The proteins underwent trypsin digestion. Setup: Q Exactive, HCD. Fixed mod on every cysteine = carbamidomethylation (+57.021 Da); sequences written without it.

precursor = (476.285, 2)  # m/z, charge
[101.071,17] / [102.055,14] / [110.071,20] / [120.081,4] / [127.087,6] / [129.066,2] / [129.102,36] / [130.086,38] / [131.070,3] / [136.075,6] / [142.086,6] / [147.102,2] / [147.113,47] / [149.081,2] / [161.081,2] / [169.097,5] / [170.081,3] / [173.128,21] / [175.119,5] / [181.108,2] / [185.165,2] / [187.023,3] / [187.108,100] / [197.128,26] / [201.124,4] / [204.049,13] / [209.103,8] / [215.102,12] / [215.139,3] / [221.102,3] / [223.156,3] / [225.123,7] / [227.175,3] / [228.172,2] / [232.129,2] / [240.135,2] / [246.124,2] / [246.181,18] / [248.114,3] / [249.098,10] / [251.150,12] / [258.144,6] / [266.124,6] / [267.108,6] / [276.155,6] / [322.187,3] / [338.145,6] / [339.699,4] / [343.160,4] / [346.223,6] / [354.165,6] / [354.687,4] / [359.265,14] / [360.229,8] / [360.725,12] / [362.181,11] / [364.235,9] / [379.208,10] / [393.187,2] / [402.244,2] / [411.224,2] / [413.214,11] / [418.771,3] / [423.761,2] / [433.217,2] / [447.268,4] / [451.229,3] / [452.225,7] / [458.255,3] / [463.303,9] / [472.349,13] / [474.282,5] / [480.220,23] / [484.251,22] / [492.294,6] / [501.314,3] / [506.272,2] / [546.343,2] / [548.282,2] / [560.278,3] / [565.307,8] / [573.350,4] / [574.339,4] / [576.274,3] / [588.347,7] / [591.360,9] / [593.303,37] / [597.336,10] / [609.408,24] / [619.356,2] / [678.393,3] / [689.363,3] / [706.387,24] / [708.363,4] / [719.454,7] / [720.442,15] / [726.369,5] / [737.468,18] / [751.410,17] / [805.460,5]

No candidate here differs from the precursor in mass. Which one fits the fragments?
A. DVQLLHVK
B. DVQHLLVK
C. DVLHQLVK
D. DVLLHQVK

Best fit: B

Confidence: confident, 99%
Interpreted peaks:
101.07 → Imm-Q
110.07 → Imm-H
129.10 → y1-H2O
130.09 → y1-NH3
147.11 → y1
187.11 → a2
215.10 → b2
223.16 → internal-HL-CO
227.18 → internal-LL
228.17 → y2-H2O
246.18 → y2
251.15 → internal-HL
266.12 → internal-QH
343.16 → b3
359.27 → y3
360.73 → y6-NH3²⁺
364.24 → internal-HLL
379.21 → internal-QHL
418.77 → y7²⁺
452.23 → a4
463.30 → internal-HLLV
472.35 → y4
480.22 → b4
492.29 → internal-QHLL
565.31 → a5
576.27 → b5-NH3
593.30 → b5
609.41 → y5
678.39 → a6
689.36 → b6-NH3
706.39 → b6
720.44 → y6-NH3
737.47 → y6
805.46 → b7